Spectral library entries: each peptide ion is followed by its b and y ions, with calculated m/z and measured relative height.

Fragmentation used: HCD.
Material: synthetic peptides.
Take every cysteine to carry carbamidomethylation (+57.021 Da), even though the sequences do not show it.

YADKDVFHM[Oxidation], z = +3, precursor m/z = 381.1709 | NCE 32
166.053 70 y1
225.594 2 y3(2+)
235.108 10 b2
303.112 100 y2
350.135 3 b3
396.689 35 y6(2+)
450.181 76 y3
454.203 32 y7(2+)
489.721 33 y8(2+)
549.249 31 y4
593.257 8 b5
664.276 78 y5
692.325 2 b6
792.371 14 y6
839.393 2 b7
907.398 5 y7

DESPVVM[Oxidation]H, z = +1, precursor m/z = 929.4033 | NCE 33
156.077 100 y1
245.077 11 b2
303.112 75 y2
332.109 17 b3
402.181 46 y3
429.162 26 b4
528.230 42 b5
598.302 58 y5
627.298 28 b6
685.334 11 y6
774.334 23 b7

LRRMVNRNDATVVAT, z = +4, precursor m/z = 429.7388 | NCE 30
120.066 80 y1
191.103 15 y2
213.650 2 b3(2+)
385.877 42 b9(3+)
409.556 9 b10(3+)
443.239 76 b11(3+)
463.777 2 b7(2+)
476.261 100 b12(3+)
509.284 54 b13(3+)
520.798 1 b8(2+)
532.963 12 b14(3+)
578.312 9 b9(2+)
613.830 2 b10(2+)
664.354 13 b11(2+)
713.888 59 b12(2+)
763.423 11 b13(2+)

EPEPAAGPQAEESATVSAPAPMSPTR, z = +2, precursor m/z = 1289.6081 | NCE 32
175.119 5 y1
227.103 33 b2
356.145 3 b3
373.219 18 y3
453.198 2 b4
460.251 16 y4
524.235 6 b5
591.292 3 y5
595.272 10 b6
652.294 7 b7
688.345 49 y6
759.382 5 y7
851.409 6 y17(2+)
856.435 100 y8
877.405 4 b9
927.472 31 y9
948.442 4 b10
963.965 7 y19(2+)
992.476 3 y20(2+)
1014.504 65 y10
1077.485 2 b11
1112.039 39 y23(2+)
1113.572 21 y11
1176.560 2 y24(2+)
1214.620 25 y12
1225.087 2 y25(2+)
1285.657 17 y13
1372.689 24 y14
1465.644 2 b15
1501.732 20 y15
1630.774 19 y16
1701.811 12 y17
1829.870 2 y18
1926.923 13 y19
1983.944 19 y20

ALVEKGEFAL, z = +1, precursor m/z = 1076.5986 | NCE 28
185.128 64 b2
284.197 76 b3
413.239 53 b4
541.334 20 b5
598.356 57 b6
664.366 100 y6
727.398 90 b7
793.409 40 y7
874.467 64 b8
892.477 14 y8
945.504 46 b9

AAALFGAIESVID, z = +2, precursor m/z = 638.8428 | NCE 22
134.045 22 y1
143.081 13 b2
214.119 16 b3
247.129 100 y2
327.203 22 b4
474.271 23 b5
562.272 16 y5
602.330 29 b7
675.356 19 y6
715.414 28 b8
844.456 19 b9
950.483 16 y9
1030.557 28 b11
1063.567 13 y10

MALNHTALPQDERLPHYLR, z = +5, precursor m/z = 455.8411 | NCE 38
175.119 99 y1
288.203 22 y2
451.266 56 y3
475.250 17 b9(2+)
475.253 17 y11(3+)
542.307 95 y8(2+)
588.325 14 y4
599.820 38 y9(2+)
663.849 40 y10(2+)
685.378 56 y5
712.376 100 y11(2+)
798.462 19 y6
804.436 18 y13(2+)
854.960 15 y14(2+)

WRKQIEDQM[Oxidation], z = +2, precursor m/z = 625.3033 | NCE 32
166.053 76 y1
294.112 15 y2
343.188 15 b2
409.139 12 y3
421.238 10 b6(2+)
471.283 18 b3
478.751 57 b7(2+)
542.780 17 b8(2+)
599.341 24 b4
712.425 29 b5
841.468 66 b6
956.495 100 b7
1084.553 29 b8